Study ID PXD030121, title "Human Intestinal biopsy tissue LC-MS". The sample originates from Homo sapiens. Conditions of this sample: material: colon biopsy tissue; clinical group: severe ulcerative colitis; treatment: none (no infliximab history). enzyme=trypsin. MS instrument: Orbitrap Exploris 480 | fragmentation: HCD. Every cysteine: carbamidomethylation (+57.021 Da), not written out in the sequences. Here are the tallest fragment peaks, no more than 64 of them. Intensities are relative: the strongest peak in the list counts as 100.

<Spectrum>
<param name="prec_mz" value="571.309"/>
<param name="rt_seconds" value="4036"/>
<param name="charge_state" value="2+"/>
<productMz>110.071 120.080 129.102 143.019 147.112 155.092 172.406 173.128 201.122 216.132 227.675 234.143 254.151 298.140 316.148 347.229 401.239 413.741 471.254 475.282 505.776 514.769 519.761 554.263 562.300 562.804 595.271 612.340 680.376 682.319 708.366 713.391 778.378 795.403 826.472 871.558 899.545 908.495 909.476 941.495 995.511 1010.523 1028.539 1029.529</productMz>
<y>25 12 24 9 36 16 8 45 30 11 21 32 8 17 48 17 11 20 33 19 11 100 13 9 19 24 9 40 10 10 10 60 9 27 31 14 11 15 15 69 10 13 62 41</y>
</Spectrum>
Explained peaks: 110.071 is immonium H, 129.102 is y(1)-H2O, 147.112 is y(1), 173.128 is a(2), 201.122 is b(2), 216.132 is y(2)-H2O, 234.143 is y(2), 298.140 is b(3)-H2O, 316.148 is b(3), 347.229 is y(3), 413.741 is y(7)(2+), 471.254 is y(8)(2+), 475.282 is y(4), 514.769 is y(9)(2+), 562.300 is parent-H2O(2+), 562.804 is parent-NH3(2+), 612.340 is y(5), 713.391 is y(6), 778.378 is b(7)-NH3, 795.403 is b(7), 826.472 is y(7), 941.495 is y(8), 995.511 is b(9), 1010.523 is y(9)-H2O, 1028.539 is y(9)
Matches:
1. LSDLTHQISK: secure
Modifications: none; Theoretical neutral mass: 1140.6139 Da; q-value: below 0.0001; Protein's organism: Homo sapiens